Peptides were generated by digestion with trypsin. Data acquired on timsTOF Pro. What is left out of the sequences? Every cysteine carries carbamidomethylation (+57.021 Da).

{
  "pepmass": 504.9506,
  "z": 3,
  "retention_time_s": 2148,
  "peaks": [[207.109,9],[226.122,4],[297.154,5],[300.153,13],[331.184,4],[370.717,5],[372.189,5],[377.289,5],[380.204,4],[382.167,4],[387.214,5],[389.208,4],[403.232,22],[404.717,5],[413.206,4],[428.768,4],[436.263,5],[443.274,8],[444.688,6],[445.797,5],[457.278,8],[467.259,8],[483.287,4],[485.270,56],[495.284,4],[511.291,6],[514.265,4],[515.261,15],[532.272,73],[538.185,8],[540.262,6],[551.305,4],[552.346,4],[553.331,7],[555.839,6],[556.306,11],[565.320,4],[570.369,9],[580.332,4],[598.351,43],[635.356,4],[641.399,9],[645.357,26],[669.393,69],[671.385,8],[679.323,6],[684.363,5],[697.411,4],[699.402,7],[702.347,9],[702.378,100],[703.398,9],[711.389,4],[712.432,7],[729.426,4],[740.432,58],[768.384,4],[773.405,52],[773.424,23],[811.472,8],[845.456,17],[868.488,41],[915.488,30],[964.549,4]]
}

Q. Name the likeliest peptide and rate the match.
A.
- KGGELIAAAGIEIDR [0.99]

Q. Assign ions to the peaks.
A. 403.232 (y(3)), 532.272 (y(4)), 645.357 (y(5)), 702.378 (y(6)), 773.424 (y(7)), 387.214 (y(7)++), 915.488 (y(9)), 372.189 (b(4)), 485.270 (b(5)), 598.351 (b(6)), 669.393 (b(7)), 740.432 (b(8)), 370.717 (b(8)++), 811.472 (b(9)), 868.488 (b(10)), 514.265 (y(4)-H2O), 684.363 (y(6)-H2O), 226.122 (b(3)-NH3), 467.259 (b(5)-H2O), 964.549 (b(11)-NH3), 457.278 (a(5)), 641.399 (a(7)), 712.432 (a(8)), 300.153 (int(GEL))